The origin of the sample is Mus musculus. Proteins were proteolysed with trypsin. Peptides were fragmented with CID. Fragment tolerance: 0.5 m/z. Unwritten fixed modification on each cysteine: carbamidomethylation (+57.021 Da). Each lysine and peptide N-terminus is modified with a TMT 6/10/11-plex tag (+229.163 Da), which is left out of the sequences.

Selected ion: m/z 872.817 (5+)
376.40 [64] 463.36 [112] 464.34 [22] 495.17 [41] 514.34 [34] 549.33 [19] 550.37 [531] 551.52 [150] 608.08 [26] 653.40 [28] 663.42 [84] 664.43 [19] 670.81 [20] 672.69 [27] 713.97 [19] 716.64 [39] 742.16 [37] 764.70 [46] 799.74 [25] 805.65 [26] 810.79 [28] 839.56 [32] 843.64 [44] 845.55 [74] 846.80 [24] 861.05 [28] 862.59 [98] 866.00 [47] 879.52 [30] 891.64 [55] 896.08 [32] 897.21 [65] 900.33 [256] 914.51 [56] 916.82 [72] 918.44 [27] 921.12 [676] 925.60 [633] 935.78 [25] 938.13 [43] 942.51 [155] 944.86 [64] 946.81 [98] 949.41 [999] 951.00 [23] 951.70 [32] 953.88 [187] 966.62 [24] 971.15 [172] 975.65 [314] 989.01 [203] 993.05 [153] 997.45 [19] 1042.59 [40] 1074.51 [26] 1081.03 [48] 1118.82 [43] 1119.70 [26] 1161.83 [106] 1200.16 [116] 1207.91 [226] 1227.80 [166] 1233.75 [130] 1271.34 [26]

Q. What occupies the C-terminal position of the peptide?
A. K, lysine.

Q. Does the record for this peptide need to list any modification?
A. No, none to report.

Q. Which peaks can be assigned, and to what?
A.
y1+ 376.40
y2+ 463.36
y2+ isotope 464.34
y3+ 550.37
y3+ isotope 551.52
y4+ 663.42
y4+ isotope 664.43
y6-NH3+ 862.59
y6+ 879.52
b21+++ 989.01

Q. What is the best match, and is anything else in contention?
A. ECCHGDLLECADDRADLAKYICDNQDTISSK
Assignment confidence: very strong

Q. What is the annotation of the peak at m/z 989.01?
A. The m/z 989.01 peak is b21+++, meaning the first 21 residues (ECCHGDLLECADDRADLAKYI), charge 3+.

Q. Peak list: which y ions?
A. y1, y2, y3, y4 and y6.

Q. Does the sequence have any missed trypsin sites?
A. 2 skipped, after R14 and K19.